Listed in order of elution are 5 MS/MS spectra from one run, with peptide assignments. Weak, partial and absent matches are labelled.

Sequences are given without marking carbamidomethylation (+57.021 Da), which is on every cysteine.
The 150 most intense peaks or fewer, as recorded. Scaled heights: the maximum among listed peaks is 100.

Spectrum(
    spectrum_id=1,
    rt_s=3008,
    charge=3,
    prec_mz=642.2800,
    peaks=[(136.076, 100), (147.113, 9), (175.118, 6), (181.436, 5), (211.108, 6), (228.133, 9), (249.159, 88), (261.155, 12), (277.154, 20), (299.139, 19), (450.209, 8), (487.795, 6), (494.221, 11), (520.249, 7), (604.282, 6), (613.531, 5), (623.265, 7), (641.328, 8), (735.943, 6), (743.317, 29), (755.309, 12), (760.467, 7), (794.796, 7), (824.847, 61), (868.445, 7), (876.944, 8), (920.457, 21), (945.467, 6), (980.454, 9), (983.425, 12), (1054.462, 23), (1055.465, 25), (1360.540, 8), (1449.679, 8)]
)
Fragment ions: 136.08 immonium Y, 147.11 y1, 249.16 a2, 261.16 y2, 277.15 b2, 520.25 y4, 743.32 y12 2+, 824.85 y13 2+
Best match: YIYYDEGTREDCVNK
ID confidence: 90%
Mods: only the fixed ones | Precursor error: -6.6 ppm | Source protein: Glutathione S-transferase P 10 (gst-10, Q9N4X8)

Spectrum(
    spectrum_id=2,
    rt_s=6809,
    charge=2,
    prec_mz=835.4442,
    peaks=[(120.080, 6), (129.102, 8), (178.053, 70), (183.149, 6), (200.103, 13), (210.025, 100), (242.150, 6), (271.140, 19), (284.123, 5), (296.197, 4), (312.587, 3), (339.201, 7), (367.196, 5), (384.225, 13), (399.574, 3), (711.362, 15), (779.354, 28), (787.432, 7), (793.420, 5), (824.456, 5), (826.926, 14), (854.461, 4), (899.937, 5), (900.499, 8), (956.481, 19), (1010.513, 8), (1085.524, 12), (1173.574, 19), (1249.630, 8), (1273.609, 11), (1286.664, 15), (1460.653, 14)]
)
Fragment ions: 120.08 immonium F, 129.10 y1-H2O, 200.10 b2, 271.14 b3, 367.20 b4-NH3, 384.23 b4, 711.36 y7, 824.46 y8, 826.93 parent-NH3 2+, 1010.51 y10, 1173.57 y11, 1286.66 y12
Best match: QAAILYGELGTTSFAK
ID confidence: 90%
Mods: none | Precursor error: +0.9 ppm | Source protein: UDP-Glucose Glycoprotein glucosylTransferase (uggt-1, Q9GPA0)

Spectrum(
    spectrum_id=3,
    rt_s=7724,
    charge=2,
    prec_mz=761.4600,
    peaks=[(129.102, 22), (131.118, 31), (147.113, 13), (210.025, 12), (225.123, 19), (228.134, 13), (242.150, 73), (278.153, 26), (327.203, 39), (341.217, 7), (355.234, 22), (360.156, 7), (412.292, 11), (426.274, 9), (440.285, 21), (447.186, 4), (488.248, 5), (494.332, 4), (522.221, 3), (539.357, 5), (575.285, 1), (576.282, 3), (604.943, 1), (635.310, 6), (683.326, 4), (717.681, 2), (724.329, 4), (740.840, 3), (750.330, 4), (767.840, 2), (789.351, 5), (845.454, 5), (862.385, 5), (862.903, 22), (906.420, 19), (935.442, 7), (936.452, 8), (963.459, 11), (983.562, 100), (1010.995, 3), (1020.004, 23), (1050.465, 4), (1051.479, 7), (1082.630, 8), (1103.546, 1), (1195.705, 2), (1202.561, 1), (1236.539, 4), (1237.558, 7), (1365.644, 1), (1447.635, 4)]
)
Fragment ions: 327.20 b3, 341.22 LNL internal, 412.29 a4, 440.29 b4, 539.36 b5, 983.56 y9, 1082.63 y10, 1195.71 y11
Best match: VLNLVPSANVILNR
ID confidence: 60%
Other candidates: none of these, 40%

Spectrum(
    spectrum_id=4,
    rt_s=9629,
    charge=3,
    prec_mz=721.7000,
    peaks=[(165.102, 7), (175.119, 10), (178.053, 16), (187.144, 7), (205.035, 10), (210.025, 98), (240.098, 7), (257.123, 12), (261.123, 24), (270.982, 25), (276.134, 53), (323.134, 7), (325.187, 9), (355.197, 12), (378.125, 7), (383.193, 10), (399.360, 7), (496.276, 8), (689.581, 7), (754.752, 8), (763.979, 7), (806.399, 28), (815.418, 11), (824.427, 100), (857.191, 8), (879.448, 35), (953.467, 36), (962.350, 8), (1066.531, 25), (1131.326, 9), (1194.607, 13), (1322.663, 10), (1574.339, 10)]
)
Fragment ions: 175.12 y1, 261.12 b2, 325.19 PNL internal, 806.40 y7, 815.42 y14-NH3 2+, 879.45 y15-NH3 2+, 953.47 y8, 1194.61 y10, 1322.66 y11
Best match: [Acetyl]-AFQQPNLQQIFSSVDKDR
ID confidence: 90%
Mods: acetylation on the N-terminus | Precursor error: +1.2 ppm | Source protein: EF-hand domain-containing protein (CELE_M04F3.4, Q95Y96)

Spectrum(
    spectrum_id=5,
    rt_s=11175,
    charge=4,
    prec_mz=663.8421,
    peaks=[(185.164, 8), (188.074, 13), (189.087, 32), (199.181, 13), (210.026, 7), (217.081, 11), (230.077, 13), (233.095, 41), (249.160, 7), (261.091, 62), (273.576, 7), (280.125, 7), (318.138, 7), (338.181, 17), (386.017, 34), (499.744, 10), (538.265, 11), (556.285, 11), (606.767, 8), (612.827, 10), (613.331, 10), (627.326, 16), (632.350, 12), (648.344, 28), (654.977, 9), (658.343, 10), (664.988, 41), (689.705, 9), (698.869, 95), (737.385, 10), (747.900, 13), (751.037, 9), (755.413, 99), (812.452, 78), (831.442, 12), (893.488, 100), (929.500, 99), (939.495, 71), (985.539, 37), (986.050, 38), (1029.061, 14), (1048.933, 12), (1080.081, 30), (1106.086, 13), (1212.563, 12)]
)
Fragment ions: 189.09 ST internal, 230.08 ND internal, 233.10 a2, 261.09 b2, 499.74 y8 2+, 556.29 y9 2+, 612.83 y10 2+, 613.33 y10 2+ isotope, 632.35 y5, 648.34 y11 2+, 698.87 y12 2+, 755.41 y13 2+, 893.49 y15 2+, 985.54 y17 2+, 1029.06 y18 2+
Best match: MEFSTSLAYLLTALLHNDEATRR
ID confidence: 99%
Mods: none | Precursor error: +0.6 ppm | Source protein: Proteasome component Ecm29 N-terminal domain-containing protein (ecps-1, Q18983)

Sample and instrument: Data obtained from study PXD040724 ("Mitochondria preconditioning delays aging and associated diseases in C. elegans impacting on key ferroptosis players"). Species: Caenorhabditis elegans. The study asks whether mild iron depletion, through frataxin silencing or the iron chelator bipyridine, protects C. elegans against hypoxia-, age- and proteotoxicity-induced neuromuscular decline, possibly by counteracting ferroptosis. Proteomics of worm lysates was used to examine the mechanism. About 4000 worms per sample lysed with a TissueLyser II, in-solution tryptic digestion, micro-SPE clean-up, LC-MS/MS on a Q Exactive. The sample: material: whole worms; extract: tryptic digest of worm lysate. Proteins were subjected to digestion with trypsin. Mass spectrometer used: Q Exactive.